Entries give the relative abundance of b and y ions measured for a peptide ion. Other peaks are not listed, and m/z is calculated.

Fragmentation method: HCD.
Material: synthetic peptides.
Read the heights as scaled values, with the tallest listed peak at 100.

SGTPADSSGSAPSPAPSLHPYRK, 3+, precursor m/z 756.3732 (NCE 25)
```text
(145.06 3) b(2)
(246.11 28) b(3)
(414.20 6) b(5)
(499.28 14) y(8)++
(529.23 6) b(6)
(563.33 11) y(4)
(583.33 14) y(10)++
(700.39 6) y(5)
(710.89 14) y(13)++
(754.40 8) y(14)++
(782.92 28) y(15)++
(826.43 28) y(16)++
(869.95 33) y(17)++
(918.38 3) b(11)
(927.46 25) y(18)++
(962.98 22) y(19)++
(997.56 8) y(8)
(1011.51 100) y(20)++
```

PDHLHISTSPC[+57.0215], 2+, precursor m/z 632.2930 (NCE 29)
```text
(179.05 13) y(1)
(213.09 1) b(2)
(276.10 100) y(2)
(350.15 2) b(3)
(363.13 12) y(3)
(463.23 4) b(4)
(494.75 3) b(9)++
(526.25 2) y(9)++
(551.21 3) y(5)
(600.29 10) b(5)
(664.30 1) y(6)
(713.37 17) b(6)
(800.40 7) b(7)
(801.36 1) y(7)
(901.45 4) b(8)
(988.48 25) b(9)
(1166.53 1) y(10)
```

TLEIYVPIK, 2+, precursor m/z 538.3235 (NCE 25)
```text
(147.11 4) y(1)
(215.14 100) b(2)
(310.19 1) y(5)++
(344.18 35) b(3)
(357.25 47) y(3)
(431.26 3) y(7)++
(456.32 9) y(4)
(457.27 6) b(4)
(487.80 5) y(8)++
(619.38 24) y(5)
(620.33 1) b(5)
(719.40 1) b(6)
(732.47 29) y(6)
(861.51 94) y(7)
(974.59 2) y(8)
```